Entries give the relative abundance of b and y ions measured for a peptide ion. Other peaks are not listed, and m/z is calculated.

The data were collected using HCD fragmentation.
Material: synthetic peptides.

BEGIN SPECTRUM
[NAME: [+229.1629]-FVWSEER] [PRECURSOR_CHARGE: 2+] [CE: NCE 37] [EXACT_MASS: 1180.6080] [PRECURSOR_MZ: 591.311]
[175.119,96] = y(1)+;
[304.162,100] = y(2)+;
[377.239,58] = b(1)+;
[433.204,4] = y(3)+;
[476.307,59] = b(2)+;
[520.236,10] = y(4)+;
[662.386,32] = b(3)+;
[706.315,23] = y(5)+;
[749.418,33] = b(4)+;
[805.384,27] = y(6)+;
[878.461,41] = b(5)+;
[1007.504,20] = b(6)+
END SPECTRUM

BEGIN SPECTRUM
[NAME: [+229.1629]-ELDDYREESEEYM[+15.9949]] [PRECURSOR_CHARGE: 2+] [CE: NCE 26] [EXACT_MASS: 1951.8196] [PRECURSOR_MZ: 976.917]
[166.053,11] = y(1)+;
[329.117,12] = y(2)+;
[359.213,16] = b(1)+;
[472.297,8] = b(2)+;
[575.783,3] = b(7)++;
[587.324,37] = b(3)+;
[640.304,14] = b(8)++;
[674.234,3] = y(5)+;
[683.820,3] = b(9)++;
[702.351,100] = b(4)+;
[748.341,23] = b(10)++;
[812.862,45] = b(11)++;
[865.414,2] = b(5)+;
[894.394,49] = b(12)++;
[1021.515,4] = b(6)+;
[1251.483,27] = y(9)+;
[1366.510,9] = y(10)+
END SPECTRUM

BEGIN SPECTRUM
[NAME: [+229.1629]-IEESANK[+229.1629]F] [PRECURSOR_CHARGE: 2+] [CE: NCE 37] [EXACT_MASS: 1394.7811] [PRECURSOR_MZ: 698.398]
[166.086,23] = y(1)+;
[343.254,87] = b(1)+;
[472.297,84] = b(2)+;
[523.344,61] = y(2)+;
[601.339,84] = b(3)+;
[615.858,42] = b(7)++;
[637.387,29] = y(3)+;
[688.371,61] = b(4)+;
[708.424,32] = y(4)+;
[759.409,65] = b(5)+;
[795.456,74] = y(5)+;
[873.452,71] = b(6)+;
[924.499,58] = y(6)+;
[1053.541,100] = y(7)+
END SPECTRUM

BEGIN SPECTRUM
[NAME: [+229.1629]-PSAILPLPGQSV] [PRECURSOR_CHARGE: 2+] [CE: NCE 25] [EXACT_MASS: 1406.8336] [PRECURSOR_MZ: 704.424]
[205.118,3] = y(2)+;
[333.177,2] = y(3)+;
[485.292,1] = b(3)+;
[487.251,80] = y(5)+;
[598.376,9] = b(4)+;
[697.388,10] = y(7)+;
[711.460,32] = b(5)+;
[808.513,3] = b(6)+;
[810.472,3] = y(8)+;
[921.597,100] = b(7)+;
[1075.671,2] = b(9)+;
[1203.730,2] = b(10)+
END SPECTRUM

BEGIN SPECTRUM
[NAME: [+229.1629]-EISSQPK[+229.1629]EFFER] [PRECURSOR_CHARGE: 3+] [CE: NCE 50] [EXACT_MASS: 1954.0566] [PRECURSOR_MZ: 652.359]
[175.119,70] = y(1)+;
[226.119,4] = y(3)++;
[304.162,7] = y(2)+;
[359.213,100] = b(1)+;
[451.230,6] = y(3)+;
[472.297,36] = b(2)+;
[559.329,34] = b(3)+;
[591.329,2] = y(7)++;
[598.298,17] = y(4)+;
[614.869,2] = b(7)++;
[679.390,2] = b(8)++;
[727.341,6] = y(5)+;
[774.419,15] = b(5)+;
[871.472,3] = b(6)+;
[1181.652,2] = y(7)+
END SPECTRUM

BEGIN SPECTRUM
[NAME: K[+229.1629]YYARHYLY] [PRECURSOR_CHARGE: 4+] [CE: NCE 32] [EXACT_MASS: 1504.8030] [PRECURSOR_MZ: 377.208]
[182.081,84] = y(1)+;
[295.165,29] = y(2)+;
[350.201,5] = b(6)+++;
[411.716,15] = y(6)++;
[456.269,100] = b(5)++;
[493.248,41] = y(7)++;
[521.328,37] = b(2)+;
[524.798,79] = b(6)++;
[574.780,5] = y(8)++;
[595.287,3] = y(4)+;
[606.330,19] = b(7)++;
[684.392,8] = b(3)+;
[751.389,14] = y(5)+;
[755.429,9] = b(4)+;
[822.426,51] = y(6)+;
[911.530,5] = b(5)+;
[985.489,17] = y(7)+
END SPECTRUM